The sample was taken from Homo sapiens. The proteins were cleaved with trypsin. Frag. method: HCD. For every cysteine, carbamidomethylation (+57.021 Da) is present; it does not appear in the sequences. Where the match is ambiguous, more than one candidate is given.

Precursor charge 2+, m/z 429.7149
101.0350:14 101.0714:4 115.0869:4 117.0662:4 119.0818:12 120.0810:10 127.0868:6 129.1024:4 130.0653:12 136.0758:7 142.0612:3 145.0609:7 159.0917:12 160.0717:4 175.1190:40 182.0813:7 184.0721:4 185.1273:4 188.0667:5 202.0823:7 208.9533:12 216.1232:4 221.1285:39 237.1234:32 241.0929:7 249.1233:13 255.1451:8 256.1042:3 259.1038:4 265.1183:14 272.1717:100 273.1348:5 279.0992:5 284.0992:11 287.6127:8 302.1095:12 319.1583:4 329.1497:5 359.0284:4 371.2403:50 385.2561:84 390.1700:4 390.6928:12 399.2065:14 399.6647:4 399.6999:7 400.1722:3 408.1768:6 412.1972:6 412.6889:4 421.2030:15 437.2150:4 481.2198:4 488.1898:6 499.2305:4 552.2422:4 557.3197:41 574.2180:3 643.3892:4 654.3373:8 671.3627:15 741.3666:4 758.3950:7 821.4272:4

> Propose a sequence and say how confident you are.
[+43.0058]-GSNWVPR [99%]

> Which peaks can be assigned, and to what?
175.1190 (y1), 272.1717 (y2), 371.2403 (y3), 557.3197 (y4), 671.3627 (y5), 758.3950 (y6), 101.0350 (b1), 188.0667 (b2), 302.1095 (b3), 488.1898 (b4), 255.1451 (y2-NH3), 654.3373 (y5-NH3), 741.3666 (y6-NH3), 284.0992 (b3-H2O), 160.0717 (a2), 421.2030 (precursor-NH3++), 184.0721 (int SN-H2O), 202.0823 (int SN), 159.0917 (imm W)

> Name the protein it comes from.
Eukaryotic translation initiation factor 4 gamma 1 (EIF4G1, Q04637), residues 987 to 993.